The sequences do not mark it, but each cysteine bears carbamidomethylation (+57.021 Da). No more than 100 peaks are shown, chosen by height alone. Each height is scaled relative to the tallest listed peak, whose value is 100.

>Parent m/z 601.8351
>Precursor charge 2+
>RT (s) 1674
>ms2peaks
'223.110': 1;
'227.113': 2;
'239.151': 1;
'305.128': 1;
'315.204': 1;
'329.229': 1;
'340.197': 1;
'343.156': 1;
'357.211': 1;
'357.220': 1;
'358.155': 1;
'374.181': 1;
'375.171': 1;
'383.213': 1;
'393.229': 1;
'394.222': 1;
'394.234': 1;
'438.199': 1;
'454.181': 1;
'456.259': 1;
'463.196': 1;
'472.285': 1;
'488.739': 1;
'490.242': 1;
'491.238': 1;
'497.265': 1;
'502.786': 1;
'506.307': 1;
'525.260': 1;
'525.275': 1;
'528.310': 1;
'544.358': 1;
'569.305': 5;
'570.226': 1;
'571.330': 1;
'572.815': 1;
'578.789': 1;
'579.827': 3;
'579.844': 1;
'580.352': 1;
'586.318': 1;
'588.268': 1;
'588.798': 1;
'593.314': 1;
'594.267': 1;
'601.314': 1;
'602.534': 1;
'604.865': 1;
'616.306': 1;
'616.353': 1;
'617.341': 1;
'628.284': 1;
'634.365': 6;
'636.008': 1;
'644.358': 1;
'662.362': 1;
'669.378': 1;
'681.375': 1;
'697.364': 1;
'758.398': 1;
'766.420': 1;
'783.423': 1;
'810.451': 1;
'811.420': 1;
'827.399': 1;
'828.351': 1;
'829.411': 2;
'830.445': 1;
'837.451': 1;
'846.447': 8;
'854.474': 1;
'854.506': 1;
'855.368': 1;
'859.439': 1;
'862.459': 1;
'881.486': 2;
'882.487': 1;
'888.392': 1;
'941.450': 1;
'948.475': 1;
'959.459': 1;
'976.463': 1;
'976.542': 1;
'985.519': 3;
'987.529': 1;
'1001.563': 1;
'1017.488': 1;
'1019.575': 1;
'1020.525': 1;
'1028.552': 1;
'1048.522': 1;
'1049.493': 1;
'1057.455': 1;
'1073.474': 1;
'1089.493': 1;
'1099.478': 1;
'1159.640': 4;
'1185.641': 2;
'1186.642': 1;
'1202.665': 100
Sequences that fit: {"TVRPDQLAFR": 0.90}
Chemical formula: C53H87N17O15 | Calculated monoisotopic mass: 1201.6568 Da | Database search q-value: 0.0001 | Species: Caulobacter vibrioides
Annotated peaks: 329.229 a3 | 340.197 b3-NH3 | 393.229 y3 | 506.307 y4 | 569.305 b5 | 617.341 y5-NH3 | 634.365 y5 | 697.364 b6 | 810.451 b7 | 846.447 y7 | 881.486 b8 | 882.487 b8 isotope | 985.519 y8-NH3 | 1028.552 b9 | 1202.665 prec

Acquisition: Derived from Caulobacter vibrioides NA1000. Sample details: strain: NA1000; material: whole cells. Enzyme used for proteolysis: trypsin. Spectra from timsTOF Pro.